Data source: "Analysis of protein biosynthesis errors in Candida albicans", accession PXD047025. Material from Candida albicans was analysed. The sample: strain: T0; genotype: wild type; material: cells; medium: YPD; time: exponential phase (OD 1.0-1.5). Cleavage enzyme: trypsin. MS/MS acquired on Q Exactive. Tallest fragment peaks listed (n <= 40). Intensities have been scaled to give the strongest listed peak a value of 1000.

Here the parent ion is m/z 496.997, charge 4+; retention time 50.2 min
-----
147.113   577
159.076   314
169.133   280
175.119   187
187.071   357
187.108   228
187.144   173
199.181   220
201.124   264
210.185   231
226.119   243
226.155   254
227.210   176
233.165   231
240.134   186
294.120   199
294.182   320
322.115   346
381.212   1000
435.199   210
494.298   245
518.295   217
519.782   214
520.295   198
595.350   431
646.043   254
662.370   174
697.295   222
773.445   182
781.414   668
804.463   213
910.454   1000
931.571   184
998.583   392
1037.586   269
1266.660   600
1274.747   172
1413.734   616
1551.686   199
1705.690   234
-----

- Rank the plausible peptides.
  {"M[+15.9949]SSHIFDLKEGETLSFK": "99%"}

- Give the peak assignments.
  * 147.113 = y1
* 294.182 = y2
* 381.212 = y3
* 494.298 = y4
* 595.350 = y5
* 781.414 = y7
* 910.454 = y8
* 519.782 = y9^2
* 1266.660 = y11
* 1413.734 = y12
* 159.076 = internal EG-CO
* 187.071 = internal EG
* 201.124 = internal LS

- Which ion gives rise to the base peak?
  The peak at m/z 381.212 belongs to y3, i.e. the last 3 residues (SFK), charge 1+.

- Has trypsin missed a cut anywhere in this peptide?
  No cut occurred after K9, so the count is 1.

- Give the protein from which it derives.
  NADH-cytochrome b5 reductase 2 (MCR1, Q59M70), residues 130 to 146.

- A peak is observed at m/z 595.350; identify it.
  The peak at m/z 595.350 is the ion y5, which here means the last 5 residues (TLSFK), charge 1+.